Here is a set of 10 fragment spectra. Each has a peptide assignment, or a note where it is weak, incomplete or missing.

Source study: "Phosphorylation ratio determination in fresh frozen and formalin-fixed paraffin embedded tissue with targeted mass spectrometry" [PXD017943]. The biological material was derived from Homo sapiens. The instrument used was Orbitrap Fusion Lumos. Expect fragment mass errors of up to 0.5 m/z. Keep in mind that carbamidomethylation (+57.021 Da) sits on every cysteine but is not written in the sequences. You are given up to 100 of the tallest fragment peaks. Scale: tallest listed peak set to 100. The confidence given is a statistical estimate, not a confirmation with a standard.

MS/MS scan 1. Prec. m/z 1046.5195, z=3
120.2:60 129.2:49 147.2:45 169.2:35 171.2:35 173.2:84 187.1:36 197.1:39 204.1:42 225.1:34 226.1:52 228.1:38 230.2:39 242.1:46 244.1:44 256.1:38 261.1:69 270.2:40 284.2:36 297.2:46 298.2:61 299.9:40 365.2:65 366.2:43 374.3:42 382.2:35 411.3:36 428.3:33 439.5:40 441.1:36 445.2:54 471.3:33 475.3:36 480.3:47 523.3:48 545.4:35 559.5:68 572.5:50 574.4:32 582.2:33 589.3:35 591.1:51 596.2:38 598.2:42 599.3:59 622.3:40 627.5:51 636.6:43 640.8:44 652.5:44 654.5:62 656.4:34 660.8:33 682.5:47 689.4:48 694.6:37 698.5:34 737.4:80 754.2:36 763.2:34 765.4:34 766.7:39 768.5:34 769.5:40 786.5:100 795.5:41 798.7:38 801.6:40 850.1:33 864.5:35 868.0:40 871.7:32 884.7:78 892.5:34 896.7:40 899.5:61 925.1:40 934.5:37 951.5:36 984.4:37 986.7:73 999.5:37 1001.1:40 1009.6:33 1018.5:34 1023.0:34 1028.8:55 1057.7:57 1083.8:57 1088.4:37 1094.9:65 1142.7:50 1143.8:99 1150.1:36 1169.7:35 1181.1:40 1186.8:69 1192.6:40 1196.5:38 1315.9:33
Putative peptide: no confident match

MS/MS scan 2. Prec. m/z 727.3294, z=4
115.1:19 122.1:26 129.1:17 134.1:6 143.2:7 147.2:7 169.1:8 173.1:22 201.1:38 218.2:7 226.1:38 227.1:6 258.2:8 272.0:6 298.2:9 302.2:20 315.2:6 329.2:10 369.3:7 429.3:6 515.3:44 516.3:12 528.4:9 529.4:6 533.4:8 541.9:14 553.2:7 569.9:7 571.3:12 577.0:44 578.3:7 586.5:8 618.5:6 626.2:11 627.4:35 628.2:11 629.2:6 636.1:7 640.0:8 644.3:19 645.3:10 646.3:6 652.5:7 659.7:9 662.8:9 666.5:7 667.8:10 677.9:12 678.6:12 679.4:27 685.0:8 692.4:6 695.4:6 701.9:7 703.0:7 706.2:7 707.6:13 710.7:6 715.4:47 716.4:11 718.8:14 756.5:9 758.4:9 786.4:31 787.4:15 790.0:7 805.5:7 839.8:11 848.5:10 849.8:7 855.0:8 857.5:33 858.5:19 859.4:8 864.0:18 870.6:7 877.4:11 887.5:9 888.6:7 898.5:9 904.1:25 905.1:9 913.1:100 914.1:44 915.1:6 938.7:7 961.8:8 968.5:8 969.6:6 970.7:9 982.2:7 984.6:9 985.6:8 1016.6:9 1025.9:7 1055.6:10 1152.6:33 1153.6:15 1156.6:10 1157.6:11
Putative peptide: KAEGAATEEEGT[+79.9663]PKESEPQAAAEPAEAK
Estimated confidence: moderate
Other candidates: KAEGAATEEEGTPKES[+79.9663]EPQAAAEPAEAK [very weak]
The peaks do not settle the modification site.
Marked peaks, taking the likeliest candidate: 913.1 = b17++; 715.4 = y7; 515.3 = y5; 201.1 = y2-NH3; 627.4 = b13-H3PO4++; 857.5 = y9; 786.4 = y8; 904.1 = b17-H2O++; 858.5 = y9 M+1; 644.3 = y6; 864.0 = b17-H3PO4++; 787.4 = y8 M+1; 541.9 = y11++; 516.3 = y5 M+1; 716.4 = y7 M+1; 329.2 = b3; 1156.6 = b12-H3PO4; 848.5 = b16++; 645.3 = y6 M+1; 1016.6 = b19-H2O++ or b10; 528.4 = b6 or b11-H2O++; 887.5 = b9; 758.4 = b8; 968.5 = y10-NH3; 258.2 = y5++; 218.2 = y2; 147.2 = y1; 369.3 = b4-NH3; 315.2 = b7++; 969.6 = y10-NH3 M+1

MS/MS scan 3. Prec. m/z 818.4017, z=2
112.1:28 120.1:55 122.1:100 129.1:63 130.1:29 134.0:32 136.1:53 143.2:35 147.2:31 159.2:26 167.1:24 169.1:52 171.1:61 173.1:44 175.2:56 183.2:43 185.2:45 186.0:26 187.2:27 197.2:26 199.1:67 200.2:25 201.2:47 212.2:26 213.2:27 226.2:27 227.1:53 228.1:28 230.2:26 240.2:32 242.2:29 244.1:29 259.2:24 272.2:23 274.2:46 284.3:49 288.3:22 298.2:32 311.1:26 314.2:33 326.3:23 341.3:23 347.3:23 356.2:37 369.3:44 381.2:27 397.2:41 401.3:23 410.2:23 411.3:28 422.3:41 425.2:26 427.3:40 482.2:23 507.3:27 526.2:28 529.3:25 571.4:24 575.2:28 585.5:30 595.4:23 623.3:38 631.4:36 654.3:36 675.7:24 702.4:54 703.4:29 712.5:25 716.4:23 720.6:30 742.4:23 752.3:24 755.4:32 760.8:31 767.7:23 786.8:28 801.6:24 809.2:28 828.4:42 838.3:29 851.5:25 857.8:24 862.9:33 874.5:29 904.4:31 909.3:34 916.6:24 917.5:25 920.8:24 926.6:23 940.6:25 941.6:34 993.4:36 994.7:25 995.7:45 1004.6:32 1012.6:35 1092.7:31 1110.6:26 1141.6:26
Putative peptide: AVLLEALGS[+79.9663]PSEDVR
Estimated confidence: very strong
Marked peaks: 171.1 = b2; 175.2 = y1; 702.4 = y6; 284.3 = b3; 274.2 = y2; 369.3 = a4; 828.4 = y8-H3PO4; 397.2 = b4; 1012.6 = y10-H3PO4; 143.2 = a2; 941.6 = y9-H3PO4; 703.4 = y6 M+1; 1110.6 = y10; 1141.6 = y11-H3PO4

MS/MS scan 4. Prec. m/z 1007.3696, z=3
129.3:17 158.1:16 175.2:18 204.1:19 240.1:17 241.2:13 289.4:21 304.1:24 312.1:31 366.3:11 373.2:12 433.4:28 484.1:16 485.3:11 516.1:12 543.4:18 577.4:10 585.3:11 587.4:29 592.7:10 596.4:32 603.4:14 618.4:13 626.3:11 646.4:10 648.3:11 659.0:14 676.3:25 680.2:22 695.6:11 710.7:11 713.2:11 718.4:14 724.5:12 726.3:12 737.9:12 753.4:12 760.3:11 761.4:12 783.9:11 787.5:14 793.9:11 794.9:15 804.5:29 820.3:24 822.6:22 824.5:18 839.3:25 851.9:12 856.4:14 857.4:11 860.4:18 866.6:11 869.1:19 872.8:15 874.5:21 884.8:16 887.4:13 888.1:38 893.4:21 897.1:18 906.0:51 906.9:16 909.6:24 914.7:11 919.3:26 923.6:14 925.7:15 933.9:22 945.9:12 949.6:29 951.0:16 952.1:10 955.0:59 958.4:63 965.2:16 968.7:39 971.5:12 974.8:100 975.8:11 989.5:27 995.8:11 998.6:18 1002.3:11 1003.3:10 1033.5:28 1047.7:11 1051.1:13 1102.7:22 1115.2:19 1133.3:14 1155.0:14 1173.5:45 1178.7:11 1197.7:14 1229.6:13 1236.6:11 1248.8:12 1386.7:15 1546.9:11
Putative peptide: EKEKEDDEEEEDEDAS[+79.9663]GGDQDQEER
Estimated confidence: very strong
Marked peaks: 974.8 = prec-H3PO4+++; 958.4 = y8-H2O or y24-H2O+++; 804.5 = y6; 433.4 = y3; 1033.5 = y9; 919.3 = y7; 676.3 = y5; 304.1 = y2; 874.5 = b7; 175.2 = y1; 240.1 = b2-H2O; 158.1 = y1-NH3; 1386.7 = y12; 856.4 = b7-H2O; 753.4 = b12++; 626.3 = b5-H2O

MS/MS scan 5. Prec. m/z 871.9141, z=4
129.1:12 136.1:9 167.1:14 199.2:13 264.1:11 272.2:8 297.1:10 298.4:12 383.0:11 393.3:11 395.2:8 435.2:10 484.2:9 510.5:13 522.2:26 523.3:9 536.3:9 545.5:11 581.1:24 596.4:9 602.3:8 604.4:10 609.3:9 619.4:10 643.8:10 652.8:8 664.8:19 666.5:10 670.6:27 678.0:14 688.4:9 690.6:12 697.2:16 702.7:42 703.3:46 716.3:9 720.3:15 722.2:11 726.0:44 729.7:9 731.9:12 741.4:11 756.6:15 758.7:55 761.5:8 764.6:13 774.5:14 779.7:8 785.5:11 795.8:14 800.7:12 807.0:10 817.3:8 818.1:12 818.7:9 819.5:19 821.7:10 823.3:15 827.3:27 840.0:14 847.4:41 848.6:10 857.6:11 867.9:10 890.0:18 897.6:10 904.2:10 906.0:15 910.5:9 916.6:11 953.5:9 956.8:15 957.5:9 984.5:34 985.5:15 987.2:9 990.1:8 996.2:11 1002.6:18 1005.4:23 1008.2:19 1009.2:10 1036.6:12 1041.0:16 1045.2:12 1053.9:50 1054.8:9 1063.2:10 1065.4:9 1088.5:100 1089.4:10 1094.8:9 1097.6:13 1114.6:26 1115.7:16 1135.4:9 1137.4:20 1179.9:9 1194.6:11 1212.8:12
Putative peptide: TPS[+79.9663]PPEEPSPLPS[+79.9663]PTASPNHTLAPASPAPARPR
Estimated confidence: weak
Other candidates: TPS[+79.9663]PPEEPSPLPSPTAS[+79.9663]PNHTLAPASPAPARPR [very weak]; TPSPPEEPS[+79.9663]PLPS[+79.9663]PTASPNHTLAPASPAPARPR [very weak]; TPS[+79.9663]PPEEPS[+79.9663]PLPSPTASPNHTLAPASPAPARPR [very weak]
The peaks do not settle the modification site.
Marked peaks, taking the likeliest candidate: 1088.5 = y21++; 758.7 = y22+++; 726.0 = y21+++ or y22-H3PO4+++; 847.4 = prec-H3PO4++++; 984.5 = b9-H2O; 1114.6 = b11-H3PO4; 1005.4 = y20++; 1115.7 = b11-H3PO4 M+1; 906.0 = y18++; 985.5 = b9-H2O M+1; 764.6 = y7; 199.2 = b2; 596.4 = y5; 817.3 = b8-H3PO4; 272.2 = y2

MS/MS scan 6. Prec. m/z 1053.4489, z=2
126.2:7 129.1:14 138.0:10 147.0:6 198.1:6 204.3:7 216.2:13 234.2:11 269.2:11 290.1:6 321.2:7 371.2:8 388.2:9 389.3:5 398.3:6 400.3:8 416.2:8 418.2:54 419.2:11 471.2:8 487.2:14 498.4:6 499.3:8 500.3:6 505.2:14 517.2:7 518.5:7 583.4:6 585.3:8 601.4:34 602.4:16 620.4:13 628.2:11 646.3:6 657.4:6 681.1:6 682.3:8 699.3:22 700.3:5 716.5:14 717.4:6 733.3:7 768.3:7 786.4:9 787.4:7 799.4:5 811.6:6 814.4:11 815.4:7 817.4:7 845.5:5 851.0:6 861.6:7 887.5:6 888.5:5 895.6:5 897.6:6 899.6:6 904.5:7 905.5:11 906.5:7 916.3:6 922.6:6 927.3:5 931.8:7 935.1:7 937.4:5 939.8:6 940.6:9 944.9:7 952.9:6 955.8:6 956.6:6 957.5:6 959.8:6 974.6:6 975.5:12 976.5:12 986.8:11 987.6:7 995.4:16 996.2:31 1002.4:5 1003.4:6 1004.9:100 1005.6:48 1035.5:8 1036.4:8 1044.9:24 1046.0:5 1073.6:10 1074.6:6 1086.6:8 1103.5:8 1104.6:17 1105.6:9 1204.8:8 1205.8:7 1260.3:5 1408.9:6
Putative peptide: AGSAETESATKASTDNS[+79.9663]PSSK
Estimated confidence: strong
Marked peaks: 1004.9 = prec-H3PO4++; 418.2 = y4; 1005.6 = a11; 601.4 = y6-H3PO4 or y11++; 699.3 = y6; 1104.6 = b12; 716.5 = y7-H3PO4; 129.1 = b2; 487.2 = y5-H3PO4; 216.2 = b3; 975.5 = y10-H3PO4; 905.5 = b10; 269.2 = b4-H2O; 419.2 = y4 M+1; 814.4 = y7; 234.2 = y2; 628.2 = b7-H2O; 1073.6 = y10; 786.4 = b9-H2O; 1105.6 = b12 M+1; 940.6 = y19-H3PO4++; 388.2 = a5; 682.3 = y6-NH3; 499.3 = b6-H2O; 400.3 = y4-H2O; 1103.5 = y11-H3PO4; 1086.6 = b12-H2O; 416.2 = b5; 585.3 = y5; 904.5 = y9-H3PO4; 815.4 = y7 M+1; 733.3 = b8; 817.4 = y8-H3PO4; 906.5 = b10 M+1; 321.2 = y3; 1074.6 = y10 M+1; 398.3 = b5-H2O; 887.5 = b10-H2O; 646.3 = b7; 717.4 = y7-H3PO4 M+1; 198.1 = b3-H2O; 1002.4 = y9; 700.3 = y6 M+1

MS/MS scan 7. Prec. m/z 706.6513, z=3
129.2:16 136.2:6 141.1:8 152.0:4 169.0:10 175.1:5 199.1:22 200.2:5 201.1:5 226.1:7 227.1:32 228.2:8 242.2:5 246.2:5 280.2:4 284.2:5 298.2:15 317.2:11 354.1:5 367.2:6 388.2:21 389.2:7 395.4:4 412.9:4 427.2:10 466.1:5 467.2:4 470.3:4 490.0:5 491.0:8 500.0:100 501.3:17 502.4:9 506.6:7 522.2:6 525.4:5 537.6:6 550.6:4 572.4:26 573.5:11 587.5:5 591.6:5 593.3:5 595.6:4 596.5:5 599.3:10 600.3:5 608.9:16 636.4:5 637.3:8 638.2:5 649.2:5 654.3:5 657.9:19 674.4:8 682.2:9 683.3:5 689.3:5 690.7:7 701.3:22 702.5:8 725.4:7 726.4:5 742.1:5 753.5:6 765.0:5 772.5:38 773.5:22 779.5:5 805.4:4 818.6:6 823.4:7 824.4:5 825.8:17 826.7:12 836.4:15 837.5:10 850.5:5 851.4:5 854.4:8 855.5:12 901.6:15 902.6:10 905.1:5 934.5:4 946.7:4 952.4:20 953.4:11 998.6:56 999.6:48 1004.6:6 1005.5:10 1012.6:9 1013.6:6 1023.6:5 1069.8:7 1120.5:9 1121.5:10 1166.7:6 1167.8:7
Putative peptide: ATT[+79.9663]PADGEEPAPEAEALAAAR
Estimated confidence: moderate
Other candidates: AT[+79.9663]TPADGEEPAPEAEALAAAR [very weak]
The peaks do not settle the modification site.
Marked peaks, taking the likeliest candidate: 500.0 = y10++; 998.6 = y10; 772.5 = y8; 572.4 = y6; 773.5 = y8 M+1; 388.2 = y4; 952.4 = b9; 501.3 = y5; 901.6 = y9 or b18++; 573.5 = y6 M+1; 317.2 = y3; 953.4 = b9 M+1; 1120.5 = b11; 637.3 = b6; 854.4 = b9-H3PO4; 823.4 = b8; 389.2 = y4 M+1; 1069.8 = y11; 1166.7 = y12; 522.2 = b5; 246.2 = y2; 354.1 = b3; 175.1 = y1; 824.4 = b8 M+1

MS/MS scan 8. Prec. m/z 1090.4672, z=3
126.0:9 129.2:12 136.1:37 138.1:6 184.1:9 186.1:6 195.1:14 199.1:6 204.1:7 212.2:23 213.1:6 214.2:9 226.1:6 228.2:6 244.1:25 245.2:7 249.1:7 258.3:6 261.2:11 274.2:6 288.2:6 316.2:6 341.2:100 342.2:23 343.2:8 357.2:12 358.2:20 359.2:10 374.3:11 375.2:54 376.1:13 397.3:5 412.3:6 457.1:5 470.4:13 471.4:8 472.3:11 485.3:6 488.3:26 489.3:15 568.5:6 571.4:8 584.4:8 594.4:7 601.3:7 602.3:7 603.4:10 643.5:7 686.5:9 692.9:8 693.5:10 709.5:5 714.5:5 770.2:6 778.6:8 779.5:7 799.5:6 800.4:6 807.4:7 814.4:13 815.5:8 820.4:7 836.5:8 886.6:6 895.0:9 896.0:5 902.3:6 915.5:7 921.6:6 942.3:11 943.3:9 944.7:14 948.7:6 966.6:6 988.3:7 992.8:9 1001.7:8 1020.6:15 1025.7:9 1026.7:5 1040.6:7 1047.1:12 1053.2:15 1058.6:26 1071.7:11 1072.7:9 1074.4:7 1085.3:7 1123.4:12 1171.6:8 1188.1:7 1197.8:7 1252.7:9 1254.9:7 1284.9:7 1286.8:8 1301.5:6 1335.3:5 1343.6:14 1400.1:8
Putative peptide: NPYLLS[+79.9663]EEEDDDVDGDVNVEKNETEPPK
Estimated confidence: very strong
Marked peaks: 341.2 = y3; 375.2 = b3; 136.1 = Y immonium; 488.3 = b4; 244.1 = y2; 212.2 = b2; 358.2 = b3-NH3; 944.7 = b17-H3PO4++; 195.1 = b2-NH3; 376.1 = b3 M+1; 814.4 = y7; 470.4 = y4; 357.2 = b3-H2O; 895.0 = b16-H3PO4++; 184.1 = a2; 778.6 = y14++; 815.5 = y7 M+1; 571.4 = y5; 601.3 = b5; 799.5 = b7-H3PO4; 226.1 = y2-H2O; 1301.5 = b23-H3PO4++

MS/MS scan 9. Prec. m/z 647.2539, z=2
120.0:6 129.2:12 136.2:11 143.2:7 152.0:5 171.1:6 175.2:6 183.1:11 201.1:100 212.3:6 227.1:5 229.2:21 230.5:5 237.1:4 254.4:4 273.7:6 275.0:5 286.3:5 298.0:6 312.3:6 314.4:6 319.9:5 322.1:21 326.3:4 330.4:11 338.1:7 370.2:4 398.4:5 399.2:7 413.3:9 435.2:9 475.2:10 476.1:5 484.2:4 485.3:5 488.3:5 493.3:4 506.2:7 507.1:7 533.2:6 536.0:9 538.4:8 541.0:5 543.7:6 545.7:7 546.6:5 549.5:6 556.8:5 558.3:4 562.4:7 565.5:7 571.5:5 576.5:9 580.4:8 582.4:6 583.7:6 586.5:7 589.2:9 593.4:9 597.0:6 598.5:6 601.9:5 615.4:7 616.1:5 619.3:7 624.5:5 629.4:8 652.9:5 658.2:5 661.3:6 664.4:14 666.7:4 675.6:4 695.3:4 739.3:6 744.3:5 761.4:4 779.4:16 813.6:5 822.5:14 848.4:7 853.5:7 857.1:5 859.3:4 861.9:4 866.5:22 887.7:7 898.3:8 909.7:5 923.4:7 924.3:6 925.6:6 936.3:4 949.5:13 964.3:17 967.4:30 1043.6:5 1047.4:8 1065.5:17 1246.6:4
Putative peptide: DITSDTS[+79.9663]GDFR
Estimated confidence: moderate
Other candidates: DITSDT[+79.9663]SGDFR [very weak]
The peaks do not settle the modification site.
Marked peaks, taking the likeliest candidate: 201.1 = a2; 967.4 = y9-H3PO4; 866.5 = y8-H3PO4; 229.2 = b2; 322.1 = y2; 964.3 = y8; 1065.5 = y9; 779.4 = y7-H3PO4; 664.4 = y6-H3PO4; 330.4 = b3; 1047.4 = y9-H2O; 615.4 = b6-H2O; 399.2 = b4-H2O; 661.3 = y5; 175.2 = y1; 312.3 = b3-H2O; 120.0 = F immonium; 744.3 = y6-H2O; 859.3 = y7-H2O

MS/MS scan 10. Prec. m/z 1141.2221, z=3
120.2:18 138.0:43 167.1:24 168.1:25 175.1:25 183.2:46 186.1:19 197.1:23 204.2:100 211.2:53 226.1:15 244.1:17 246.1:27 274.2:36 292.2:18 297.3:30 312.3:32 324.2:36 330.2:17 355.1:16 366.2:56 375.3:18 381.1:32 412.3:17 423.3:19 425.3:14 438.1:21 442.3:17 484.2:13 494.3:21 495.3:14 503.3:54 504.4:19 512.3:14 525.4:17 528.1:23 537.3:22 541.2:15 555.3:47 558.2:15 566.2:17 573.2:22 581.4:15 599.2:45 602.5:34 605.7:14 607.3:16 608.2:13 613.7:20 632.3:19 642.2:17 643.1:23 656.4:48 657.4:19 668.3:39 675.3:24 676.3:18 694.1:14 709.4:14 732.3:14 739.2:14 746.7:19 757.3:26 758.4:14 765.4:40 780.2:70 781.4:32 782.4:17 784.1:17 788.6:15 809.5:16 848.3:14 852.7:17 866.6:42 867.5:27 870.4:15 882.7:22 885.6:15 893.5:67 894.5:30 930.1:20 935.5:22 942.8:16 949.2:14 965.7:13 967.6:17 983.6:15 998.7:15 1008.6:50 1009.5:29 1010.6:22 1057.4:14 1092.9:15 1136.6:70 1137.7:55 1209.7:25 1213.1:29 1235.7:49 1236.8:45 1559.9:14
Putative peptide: S[+79.9663]SSSELLLTGPGAEEDPLPLIVQDQYVQEAR
Estimated confidence: weak
Other candidates: SSS[+79.9663]SELLLTGPGAEEDPLPLIVQDQYVQEAR [very weak]; SS[+79.9663]SSELLLTGPGAEEDPLPLIVQDQYVQEAR [very weak]; SSSS[+79.9663]ELLLTGPGAEEDPLPLIVQDQYVQEAR [very weak]
The peaks do not settle the modification site.
Marked peaks, taking the likeliest candidate: 780.2 = y13++; 1136.6 = y9; 893.5 = y7; 1137.7 = y9 M+1; 503.3 = y4; 1008.6 = y8; 1235.7 = y10; 1236.8 = y10 M+1; 765.4 = y6; 602.5 = y5; 894.5 = y7 M+1; 1009.5 = y8 M+1; 246.1 = y2; 175.1 = y1; 1209.7 = b12; 504.4 = y4 M+1; 375.3 = y3; 244.1 = b3-H3PO4; 942.8 = y16++; 558.2 = b5